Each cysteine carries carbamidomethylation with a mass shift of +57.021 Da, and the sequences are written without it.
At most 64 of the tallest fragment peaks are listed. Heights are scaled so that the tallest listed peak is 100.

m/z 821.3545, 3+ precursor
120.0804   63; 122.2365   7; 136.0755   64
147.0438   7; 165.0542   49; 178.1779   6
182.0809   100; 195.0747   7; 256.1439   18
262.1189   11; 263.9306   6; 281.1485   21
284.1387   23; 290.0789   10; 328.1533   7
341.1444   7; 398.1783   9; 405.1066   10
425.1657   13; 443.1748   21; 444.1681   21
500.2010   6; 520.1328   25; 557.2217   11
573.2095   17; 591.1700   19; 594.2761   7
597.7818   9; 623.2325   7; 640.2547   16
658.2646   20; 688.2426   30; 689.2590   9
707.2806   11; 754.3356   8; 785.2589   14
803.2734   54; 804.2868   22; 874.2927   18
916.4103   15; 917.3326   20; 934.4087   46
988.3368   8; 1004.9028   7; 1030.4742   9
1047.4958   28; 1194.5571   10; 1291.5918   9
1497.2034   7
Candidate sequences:
#1 NPETDTYILFNPWCEDDAVY [90%]
Molecular formula: C111H152N24O38S
Error: -0.1 ppm
Matched intensity: 65%
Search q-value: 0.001
Source protein: Coagulation factor XIII A chain (F13A1, P00488)
Species: Homo sapiens
Observed mass: 2461.042 Da
Explained peaks: 120.08 imm(F); 136.08 imm(Y); 182.08 y1+; 195.07 b2-NH3+; 256.14 PW-CO internal; 262.12 FN internal; 281.15 y2+; 284.14 PW internal; 290.08 CE internal; 341.14 b3+; 398.18 NPW internal; 405.11 CED internal; 425.17 b4-NH3+; 443.17 PETD internal; 444.17 PWC internal; 520.13 CEDD internal; 557.22 b5+; 573.21 PWCE internal; 640.25 b6-H2O+; 658.26 b6+; 707.28 PETDTY internal; 916.41 b8-H2O+; 934.41 b8+; 1030.47 b9-NH3+; 1047.50 b9+; 1194.56 b10+; 1291.59 b11-NH3+

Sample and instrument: Species sampled: Homo sapiens. Recorded for this sample: material: L-PRF conditioned medium; extract: conditioned medium, 3 kDa ultrafiltration. Digestion was done with trypsin. The instrument in this experiment was LTQ Orbitrap Elite; ions were fragmented by HCD.